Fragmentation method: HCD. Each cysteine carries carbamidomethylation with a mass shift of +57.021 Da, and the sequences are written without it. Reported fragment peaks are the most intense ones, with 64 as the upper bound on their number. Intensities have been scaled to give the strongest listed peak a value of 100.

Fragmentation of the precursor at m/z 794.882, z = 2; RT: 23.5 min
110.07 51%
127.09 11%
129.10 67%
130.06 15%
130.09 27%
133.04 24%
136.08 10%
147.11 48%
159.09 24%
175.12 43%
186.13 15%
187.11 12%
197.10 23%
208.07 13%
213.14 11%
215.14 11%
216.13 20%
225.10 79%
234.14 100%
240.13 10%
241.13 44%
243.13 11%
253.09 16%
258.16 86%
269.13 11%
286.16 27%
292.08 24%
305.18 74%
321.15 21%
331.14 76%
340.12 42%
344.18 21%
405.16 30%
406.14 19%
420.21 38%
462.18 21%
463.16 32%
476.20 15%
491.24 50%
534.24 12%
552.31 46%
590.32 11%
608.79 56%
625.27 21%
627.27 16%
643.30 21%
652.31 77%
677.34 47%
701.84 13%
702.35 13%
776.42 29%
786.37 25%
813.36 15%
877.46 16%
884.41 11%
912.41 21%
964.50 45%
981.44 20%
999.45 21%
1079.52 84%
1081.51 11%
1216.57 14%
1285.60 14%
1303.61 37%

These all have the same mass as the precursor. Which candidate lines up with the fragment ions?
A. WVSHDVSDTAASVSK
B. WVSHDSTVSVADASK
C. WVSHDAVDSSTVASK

(B)
In terms of matched b and y ions, the counts are 11 for A, 20 for B and 12 for C.

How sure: near certain, 99%
Identified fragments: 110.07 (H immonium), 129.10 (y1-H2O), 130.09 (y1-NH3), 147.11 (y1), 159.09 (W immonium), 187.11 (int(VS)), 197.10 (int(SH-CO)), 216.13 (y2-H2O), 225.10 (int(SH)), 234.14 (y2), 253.09 (int(HD)), 258.16 (a2), 286.16 (b2), 305.18 (y3), 340.12 (int(SHD)), 420.21 (y4), 491.24 (y5), 590.32 (y6), 608.79 (y12^2), 625.27 (b5), 643.30 (y13-H2O^2), 652.31 (y13^2), 677.34 (y7), 701.84 (y14^2), 702.35 (y14^2+i), 776.42 (y8), 786.37 (precursor-NH3^2), 877.46 (y9), 912.41 (b8), 964.50 (y10), 981.44 (b9-H2O), 999.45 (b9), 1079.52 (y11), 1216.57 (y12), 1285.60 (y13-H2O), 1303.61 (y13)